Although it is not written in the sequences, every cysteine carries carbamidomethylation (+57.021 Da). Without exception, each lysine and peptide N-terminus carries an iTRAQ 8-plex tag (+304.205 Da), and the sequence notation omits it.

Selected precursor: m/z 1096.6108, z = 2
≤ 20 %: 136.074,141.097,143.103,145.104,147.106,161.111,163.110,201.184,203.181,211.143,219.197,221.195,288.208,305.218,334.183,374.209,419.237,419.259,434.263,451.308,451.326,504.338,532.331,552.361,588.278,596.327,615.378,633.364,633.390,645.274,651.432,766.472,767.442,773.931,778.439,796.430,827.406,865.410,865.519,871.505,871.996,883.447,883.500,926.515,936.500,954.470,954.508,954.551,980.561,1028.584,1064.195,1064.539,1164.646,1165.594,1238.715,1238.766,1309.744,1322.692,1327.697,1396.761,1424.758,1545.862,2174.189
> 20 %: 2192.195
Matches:
* NLTYSAPLYVDVTK (confidence 0.99)
Formula: C87[13C]14H162N22[15N]2O29 | Theoretical neutral mass: 2191.2350 Da | Intensity explained: 32% | Protein match: DNA-directed RNA polymerase subunit beta (Ahy_A10g051073, A0A445BBG2) | Residues: 121-134 | Precursor neutral mass: 2191.207 Da | Order taken from the database: P7-L8
Peak annotations:
954.51,b6
419.26,b1
651.43,y3
936.50,b6-H2O
532.33,b2
796.43,b4
1238.72,y8
552.36,y2
883.50,b5
451.33,y1
1327.70,b9
633.39,b3
504.34,a2
1028.58,y6
865.52,y5
615.38,b3-H2O
1396.76,y10
1309.74,y9
1164.65,b8
766.47,y4
926.52,a6
778.44,b4-H2O
136.07,immonium Y

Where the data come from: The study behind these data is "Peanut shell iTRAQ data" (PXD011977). The sample was sourced from Arachis hypogaea. Recorded for this sample: run type: fraction series; material: shell; extract: high-pH reversed-phase peptide fraction; itraq channels: mixed treatment conditions. enzyme=trypsin. The experiment used TripleTOF 5600 as its mass spectrometer.